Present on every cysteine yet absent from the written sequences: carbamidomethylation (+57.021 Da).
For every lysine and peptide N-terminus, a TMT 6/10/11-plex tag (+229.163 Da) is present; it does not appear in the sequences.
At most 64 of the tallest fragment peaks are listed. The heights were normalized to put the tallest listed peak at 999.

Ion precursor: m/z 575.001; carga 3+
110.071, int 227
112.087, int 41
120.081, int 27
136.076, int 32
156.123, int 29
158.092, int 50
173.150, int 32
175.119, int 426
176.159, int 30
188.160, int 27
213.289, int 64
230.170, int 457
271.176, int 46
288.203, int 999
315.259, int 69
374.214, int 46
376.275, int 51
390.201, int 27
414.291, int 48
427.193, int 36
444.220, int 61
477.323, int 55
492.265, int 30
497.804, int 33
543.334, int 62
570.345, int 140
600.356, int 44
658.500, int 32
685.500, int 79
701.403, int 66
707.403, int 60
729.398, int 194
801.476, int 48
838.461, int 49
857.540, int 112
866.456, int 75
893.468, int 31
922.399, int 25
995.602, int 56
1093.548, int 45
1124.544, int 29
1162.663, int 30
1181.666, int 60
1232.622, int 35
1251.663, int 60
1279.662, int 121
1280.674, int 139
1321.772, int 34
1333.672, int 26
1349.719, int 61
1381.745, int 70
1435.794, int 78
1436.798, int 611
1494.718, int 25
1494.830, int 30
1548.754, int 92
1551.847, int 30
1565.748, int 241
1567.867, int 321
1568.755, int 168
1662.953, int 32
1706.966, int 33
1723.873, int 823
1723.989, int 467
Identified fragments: 175.12: y1 | 288.20: y2 | 857.54: y5 | 497.80: y6²⁺ | 414.29: b2 | 543.33: b3 | 600.36: b4 | 729.40: b5 | 866.46: b6 | 1435.79: b9 | 158.09: y1-NH3 | 271.18: y2-NH3 | 1162.66: y8-H2O | 315.26: a1 | 701.40: a5 | 838.46: a6 | 570.35: internal-PKD | 707.40: internal-HPKD | 110.07: immonium H | 112.09: immonium R-NH3 | 230.17: cleaved tag
Ranked matches:
  IAEGEHPKDIR | near certain
Modifications: only the fixed ones | Monoisotopic mass: 1721.9830 Da | Intensity explained: 43% | Organism: Homo sapiens | Neutral mass: 1721.981 Da

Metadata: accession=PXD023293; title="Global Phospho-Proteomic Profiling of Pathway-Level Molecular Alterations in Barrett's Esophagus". Sample organism: Homo sapiens. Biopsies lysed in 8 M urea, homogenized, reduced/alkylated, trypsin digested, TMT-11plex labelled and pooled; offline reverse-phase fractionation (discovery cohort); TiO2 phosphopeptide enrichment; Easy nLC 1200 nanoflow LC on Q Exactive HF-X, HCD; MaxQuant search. Sample conditions: material: esophageal biopsy; multiplexed: Barrett's esophagus, paired adjacent normal and non-Barrett's control biopsies. Digestion enzyme: trypsin. Instrument | Q Exactive HF-X. Fragment peaks have been charge-reduced to 1+ wherever their charge could be determined.